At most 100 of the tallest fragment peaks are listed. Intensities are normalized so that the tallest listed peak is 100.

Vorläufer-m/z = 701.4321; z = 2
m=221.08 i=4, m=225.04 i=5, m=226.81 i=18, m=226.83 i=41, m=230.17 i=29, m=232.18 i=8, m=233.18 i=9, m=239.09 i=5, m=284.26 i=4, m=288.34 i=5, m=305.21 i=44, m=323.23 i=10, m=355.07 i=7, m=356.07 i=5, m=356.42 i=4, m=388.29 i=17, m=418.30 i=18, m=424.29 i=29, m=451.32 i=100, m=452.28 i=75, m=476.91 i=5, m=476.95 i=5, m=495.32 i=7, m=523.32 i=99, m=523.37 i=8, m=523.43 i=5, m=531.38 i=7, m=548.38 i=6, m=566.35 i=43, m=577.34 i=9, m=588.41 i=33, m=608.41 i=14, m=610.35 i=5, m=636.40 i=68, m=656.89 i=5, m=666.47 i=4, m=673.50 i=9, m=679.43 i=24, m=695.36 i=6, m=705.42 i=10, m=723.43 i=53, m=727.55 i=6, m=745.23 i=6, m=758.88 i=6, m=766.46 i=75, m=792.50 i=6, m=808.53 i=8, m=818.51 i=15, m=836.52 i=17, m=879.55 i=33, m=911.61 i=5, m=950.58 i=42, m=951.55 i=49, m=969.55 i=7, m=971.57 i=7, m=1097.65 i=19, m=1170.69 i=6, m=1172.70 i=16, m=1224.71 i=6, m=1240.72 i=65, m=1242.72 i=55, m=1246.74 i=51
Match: [TMTpro]-FAISIDK[TMTpro], probability 0.99
PTMs: a TMTpro tag on the N-terminus and a TMTpro tag on K7
Elemental formula: C53[13C]14H110N10[15N]4O17
Error: -2.0 ppm
Explained intensity: 59%
Cleavages seen: 6 of 6
Precursor neutral mass: 1400.850 Da
Stretches of unproven order: none
Fragment matches:
| m/z | ion |
|---|---|
| 305.21 | intact tag |
| 424.29 | a1 |
| 451.32 | y1 |
| 452.28 | b1 |
| 495.32 | a2 |
| 523.32 | b2 |
| 566.35 | y2 |
| 608.41 | a3 |
| 636.40 | b3 |
| 679.43 | y3 |
| 705.42 | b4-H2O |
| 723.43 | b4 |
| 766.46 | y4 |
| 808.53 | a5 |
| 818.51 | b5-H2O |
| 836.52 | b5 |
| 879.55 | y5 |
| 950.58 | y6 |
| 951.55 | b6 |

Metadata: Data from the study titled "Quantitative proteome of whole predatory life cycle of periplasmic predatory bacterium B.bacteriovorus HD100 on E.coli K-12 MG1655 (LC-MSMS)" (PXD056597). Sample: Bdellovibrio bacteriovorus HD100. The enzyme used for digestion was trypsin. For these measurements the instrument was Orbitrap Fusion Lumos.